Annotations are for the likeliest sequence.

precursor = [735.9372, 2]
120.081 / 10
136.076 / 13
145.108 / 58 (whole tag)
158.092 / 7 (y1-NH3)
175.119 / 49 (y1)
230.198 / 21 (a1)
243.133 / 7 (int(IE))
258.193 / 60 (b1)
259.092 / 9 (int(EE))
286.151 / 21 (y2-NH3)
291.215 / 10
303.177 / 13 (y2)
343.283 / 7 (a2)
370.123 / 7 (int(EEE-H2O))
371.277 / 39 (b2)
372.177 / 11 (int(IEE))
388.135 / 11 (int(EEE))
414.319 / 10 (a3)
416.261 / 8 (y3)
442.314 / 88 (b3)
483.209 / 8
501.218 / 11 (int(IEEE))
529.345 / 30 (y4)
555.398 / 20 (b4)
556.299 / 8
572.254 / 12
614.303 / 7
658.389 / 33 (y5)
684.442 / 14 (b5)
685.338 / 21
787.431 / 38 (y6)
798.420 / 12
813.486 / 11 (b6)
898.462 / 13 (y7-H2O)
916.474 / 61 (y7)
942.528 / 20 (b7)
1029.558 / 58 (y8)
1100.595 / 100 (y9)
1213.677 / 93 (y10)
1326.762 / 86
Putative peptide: [iTRAQ4plex]-LLAIEEELIQR (99%)
Explained intensity: 83%
Bond coverage: 10 of 10
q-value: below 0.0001
Protein match: Enolase 4 (Eno4, Q8C042)
Residues: 564-574
Protein's organism: Mus musculus
Residues the ladder does not order: none

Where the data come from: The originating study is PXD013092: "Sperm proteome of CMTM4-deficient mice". Sample organism: Mus musculus. Sample conditions: material: sperm; itraq mix: Cmtm4 knockout and wild type. Cleavage enzyme: trypsin. The mass spectrometer used for acquisition was Q Exactive.